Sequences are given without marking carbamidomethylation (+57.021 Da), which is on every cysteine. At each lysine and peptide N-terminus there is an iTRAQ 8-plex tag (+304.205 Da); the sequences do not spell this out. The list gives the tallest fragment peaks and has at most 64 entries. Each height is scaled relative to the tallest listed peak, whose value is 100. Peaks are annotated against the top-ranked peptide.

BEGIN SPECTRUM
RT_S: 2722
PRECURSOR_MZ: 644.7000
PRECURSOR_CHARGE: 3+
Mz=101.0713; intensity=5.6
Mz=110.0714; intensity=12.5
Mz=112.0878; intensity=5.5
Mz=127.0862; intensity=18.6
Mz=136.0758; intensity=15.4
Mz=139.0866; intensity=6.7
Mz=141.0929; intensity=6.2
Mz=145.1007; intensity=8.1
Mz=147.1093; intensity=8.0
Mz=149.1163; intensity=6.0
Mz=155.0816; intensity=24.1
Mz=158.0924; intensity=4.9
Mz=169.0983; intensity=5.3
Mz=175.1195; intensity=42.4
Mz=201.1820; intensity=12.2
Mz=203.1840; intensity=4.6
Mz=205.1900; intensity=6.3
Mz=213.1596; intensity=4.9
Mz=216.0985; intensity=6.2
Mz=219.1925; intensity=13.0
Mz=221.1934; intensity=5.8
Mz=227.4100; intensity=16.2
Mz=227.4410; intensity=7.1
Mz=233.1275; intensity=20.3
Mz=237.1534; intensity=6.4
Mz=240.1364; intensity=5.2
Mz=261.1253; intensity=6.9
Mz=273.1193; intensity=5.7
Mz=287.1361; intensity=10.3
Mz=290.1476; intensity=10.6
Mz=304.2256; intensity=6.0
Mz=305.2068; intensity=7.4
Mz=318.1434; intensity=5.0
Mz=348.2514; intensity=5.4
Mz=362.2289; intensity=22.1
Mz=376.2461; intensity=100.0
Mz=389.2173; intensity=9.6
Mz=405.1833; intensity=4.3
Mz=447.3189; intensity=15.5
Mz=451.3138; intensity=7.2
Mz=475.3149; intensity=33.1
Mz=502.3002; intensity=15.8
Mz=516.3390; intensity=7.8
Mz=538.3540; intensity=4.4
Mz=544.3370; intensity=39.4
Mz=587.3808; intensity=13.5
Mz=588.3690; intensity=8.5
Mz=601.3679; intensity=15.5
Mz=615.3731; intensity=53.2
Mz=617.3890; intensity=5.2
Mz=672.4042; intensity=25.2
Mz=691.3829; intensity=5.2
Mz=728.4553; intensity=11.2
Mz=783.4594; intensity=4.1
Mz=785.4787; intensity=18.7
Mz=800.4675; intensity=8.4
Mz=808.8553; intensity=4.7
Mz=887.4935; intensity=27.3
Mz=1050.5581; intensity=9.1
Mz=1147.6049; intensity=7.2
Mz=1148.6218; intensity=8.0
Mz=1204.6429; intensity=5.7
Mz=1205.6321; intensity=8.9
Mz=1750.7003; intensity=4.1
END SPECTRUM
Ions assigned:
101.07  Q immonium
112.09  R-NH3 immonium
127.09  int GP-CO
136.08  Y immonium
155.08  int GP
158.09  y1-NH3
169.10  int PA
175.12  y1
213.16  int VL
216.10  int SQ
233.13  int PY-CO
240.14  int PAA
261.13  int PY
273.12  y2-NH3
287.14  int SQA
290.15  y2
318.14  int GPY
348.25  a1
376.25  b1
389.22  y3
502.30  y4
516.34  a3
544.34  b3
587.38  a4
601.37  y5
615.37  b4
672.40  y6
728.46  b5
785.48  b6
800.47  y7
887.49  y8
1050.56  y9
1147.60  y10
1204.64  y11
Rank 1: APAAIGPYSQAVLVDR
Posterior probability: 0.99
Mods: only the fixed ones; Precursor mass error: -0.1 ppm; Explained intensity: 68%; Bond coverage: 14 of 15; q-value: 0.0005; Order not shown by the fragments: P2-A3

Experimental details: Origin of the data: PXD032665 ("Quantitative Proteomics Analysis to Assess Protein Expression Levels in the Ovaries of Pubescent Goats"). The analysed material came from Capra hircus. Sample conditions: strain: Anhui white goat; material: ovary; itraq mix: prepubertal and pubertal ovaries. Protease for the digest: trypsin. The instrument was Q Exactive HF.